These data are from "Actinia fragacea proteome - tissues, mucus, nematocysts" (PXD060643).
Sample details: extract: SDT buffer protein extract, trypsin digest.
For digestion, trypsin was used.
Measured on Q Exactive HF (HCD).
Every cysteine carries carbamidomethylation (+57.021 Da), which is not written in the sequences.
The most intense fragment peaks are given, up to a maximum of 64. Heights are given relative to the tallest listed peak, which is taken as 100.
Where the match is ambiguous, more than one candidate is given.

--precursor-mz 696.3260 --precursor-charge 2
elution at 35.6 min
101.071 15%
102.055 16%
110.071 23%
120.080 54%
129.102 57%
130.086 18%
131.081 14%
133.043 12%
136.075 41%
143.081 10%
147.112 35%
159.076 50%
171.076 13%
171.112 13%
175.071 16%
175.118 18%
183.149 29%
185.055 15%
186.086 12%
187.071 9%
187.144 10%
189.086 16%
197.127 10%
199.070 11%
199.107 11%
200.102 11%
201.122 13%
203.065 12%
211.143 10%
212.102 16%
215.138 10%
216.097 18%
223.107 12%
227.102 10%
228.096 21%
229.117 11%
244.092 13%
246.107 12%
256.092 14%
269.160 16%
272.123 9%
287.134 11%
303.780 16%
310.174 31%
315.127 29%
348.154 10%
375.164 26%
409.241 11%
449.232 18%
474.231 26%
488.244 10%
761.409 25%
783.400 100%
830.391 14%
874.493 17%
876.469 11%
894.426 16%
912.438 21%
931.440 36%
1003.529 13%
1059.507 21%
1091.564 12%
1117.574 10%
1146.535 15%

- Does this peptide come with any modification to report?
  None to report.

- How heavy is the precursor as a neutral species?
  The calculation (m/z − 1.00728) × 2 returns 1390.637 Da.

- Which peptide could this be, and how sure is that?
  TGSSFEPNYVYK
Match confidence: almost certain, 99%

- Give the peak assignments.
  E immonium 102.055, F immonium 120.080, y1-H2O 129.102, y1-NH3 130.086, a2 131.081, Y immonium 136.075, y1 147.112, b2 159.076, b3-H2O 228.096, b3 246.107, y2 310.174, b4-H2O 315.127, internal PNY 375.164, y3 409.241, internal PNYV 474.231, y6 783.400, y7-H2O 894.426, y7 912.438, y8 1059.507, y9 1146.535

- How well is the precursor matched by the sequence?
  By calculation the m/z is 696.3275, which means an error of -2.2 ppm.